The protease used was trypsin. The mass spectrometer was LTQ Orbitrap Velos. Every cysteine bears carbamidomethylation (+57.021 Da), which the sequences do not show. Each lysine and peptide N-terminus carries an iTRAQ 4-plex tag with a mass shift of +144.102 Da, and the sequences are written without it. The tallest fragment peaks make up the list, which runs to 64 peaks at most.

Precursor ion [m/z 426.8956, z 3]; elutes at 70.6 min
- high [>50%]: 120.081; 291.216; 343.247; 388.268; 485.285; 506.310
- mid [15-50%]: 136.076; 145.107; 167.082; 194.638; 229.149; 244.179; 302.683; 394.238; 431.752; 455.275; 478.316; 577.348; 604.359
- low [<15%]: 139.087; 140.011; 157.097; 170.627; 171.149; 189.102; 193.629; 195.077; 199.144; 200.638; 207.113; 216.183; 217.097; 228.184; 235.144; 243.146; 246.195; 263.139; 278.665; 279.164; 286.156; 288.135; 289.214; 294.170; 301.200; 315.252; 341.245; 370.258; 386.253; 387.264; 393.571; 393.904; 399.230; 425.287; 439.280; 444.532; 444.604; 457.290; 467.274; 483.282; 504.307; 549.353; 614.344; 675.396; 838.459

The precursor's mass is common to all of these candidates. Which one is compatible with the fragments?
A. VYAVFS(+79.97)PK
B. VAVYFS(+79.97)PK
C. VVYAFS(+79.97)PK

VVYAFS(+79.97)PK, labeled C. Matched b and y ions: 5 for A, 5 for B and 7 for C.

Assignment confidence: secure, 99%
Labelled peaks: imm F 120.081 | imm Y 136.076 | y2^2+ 194.638 | a1 216.183 | y3-H3PO4^2+ 229.149 | int VY-CO 235.144 | b1 244.179 | int VY 263.139 | y1 291.216 | y4-H3PO4^2+ 302.683 | a2 315.252 | b2 343.247 | y2-H2O 370.258 | y2 388.268 | p-H3PO4^3+ 394.238 | y3-H3PO4 457.290 | a3 478.316 | b3 506.310 | a4 549.353 | b4 577.348 | y4-H3PO4 604.359 | y5-H3PO4 675.396 | y6-H3PO4 838.459